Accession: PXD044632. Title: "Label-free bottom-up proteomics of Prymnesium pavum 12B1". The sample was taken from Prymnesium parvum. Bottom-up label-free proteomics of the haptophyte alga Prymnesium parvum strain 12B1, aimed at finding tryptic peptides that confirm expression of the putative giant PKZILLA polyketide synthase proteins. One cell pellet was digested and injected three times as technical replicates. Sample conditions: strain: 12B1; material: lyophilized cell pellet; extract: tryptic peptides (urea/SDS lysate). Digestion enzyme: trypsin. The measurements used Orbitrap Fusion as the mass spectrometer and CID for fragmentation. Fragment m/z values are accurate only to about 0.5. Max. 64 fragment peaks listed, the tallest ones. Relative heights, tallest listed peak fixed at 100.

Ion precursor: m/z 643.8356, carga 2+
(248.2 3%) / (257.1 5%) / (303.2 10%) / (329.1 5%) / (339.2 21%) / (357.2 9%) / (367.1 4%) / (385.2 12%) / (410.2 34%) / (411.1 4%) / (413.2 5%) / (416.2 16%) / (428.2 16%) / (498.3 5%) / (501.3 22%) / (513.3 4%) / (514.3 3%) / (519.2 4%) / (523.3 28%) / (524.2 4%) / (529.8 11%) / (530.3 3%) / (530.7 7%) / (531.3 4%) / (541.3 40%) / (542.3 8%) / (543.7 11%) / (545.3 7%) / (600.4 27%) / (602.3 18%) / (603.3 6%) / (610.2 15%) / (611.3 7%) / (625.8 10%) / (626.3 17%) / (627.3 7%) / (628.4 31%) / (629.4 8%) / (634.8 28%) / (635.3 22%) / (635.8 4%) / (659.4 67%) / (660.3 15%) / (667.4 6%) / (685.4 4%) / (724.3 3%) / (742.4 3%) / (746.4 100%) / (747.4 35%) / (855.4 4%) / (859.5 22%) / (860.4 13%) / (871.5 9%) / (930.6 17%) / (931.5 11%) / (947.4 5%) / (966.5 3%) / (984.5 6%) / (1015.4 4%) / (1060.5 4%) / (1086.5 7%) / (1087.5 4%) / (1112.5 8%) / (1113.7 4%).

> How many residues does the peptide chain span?
12 residues.

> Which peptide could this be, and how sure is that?
EVQALSGGELQR (prob. 0.99)

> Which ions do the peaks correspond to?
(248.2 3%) [unassigned] / (257.1 5%) [unassigned] / (303.2 10%) [y2] / (329.1 5%) [a3] / (339.2 21%) [b3-H2O] / (357.2 9%) [b3] / (367.1 4%) [unassigned] / (385.2 12%) [unassigned] / (410.2 34%) [b4-H2O] / (411.1 4%) [unassigned] / (413.2 5%) [unassigned] / (416.2 16%) [y3] / (428.2 16%) [b4] / (498.3 5%) [unassigned] / (501.3 22%) [unassigned] / (513.3 4%) [a5] / (514.3 3%) [unassigned] / (519.2 4%) [unassigned] / (523.3 28%) [b5-H2O] / (524.2 4%) [unassigned] / (529.8 11%) [y10^2] / (530.3 3%) [unassigned] / (530.7 7%) [unassigned] / (531.3 4%) [unassigned] / (541.3 40%) [b5] / (542.3 8%) [b5+i] / (543.7 11%) [unassigned] / (545.3 7%) [y4] / (600.4 27%) [unassigned] / (602.3 18%) [y5] / (603.3 6%) [y5+i] / (610.2 15%) [unassigned] / (611.3 7%) [unassigned] / (625.8 10%) [unassigned] / (626.3 17%) [unassigned] / (627.3 7%) [unassigned] / (628.4 31%) [b6] / (629.4 8%) [b6+i] / (634.8 28%) [precursor-H2O^2] / (635.3 22%) [unassigned] / (635.8 4%) [unassigned] / (659.4 67%) [y6] / (660.3 15%) [y6+i] / (667.4 6%) [b7-H2O] / (685.4 4%) [b7] / (724.3 3%) [b8-H2O] / (742.4 3%) [b8] / (746.4 100%) [y7] / (747.4 35%) [y7+i] / (855.4 4%) [unassigned] / (859.5 22%) [y8] / (860.4 13%) [y8+i] / (871.5 9%) [b9] / (930.6 17%) [y9] / (931.5 11%) [y9+i] / (947.4 5%) [unassigned] / (966.5 3%) [b10-H2O] / (984.5 6%) [b10] / (1015.4 4%) [unassigned] / (1060.5 4%) [unassigned] / (1086.5 7%) [unassigned] / (1087.5 4%) [unassigned] / (1112.5 8%) [b11] / (1113.7 4%) [b11+i].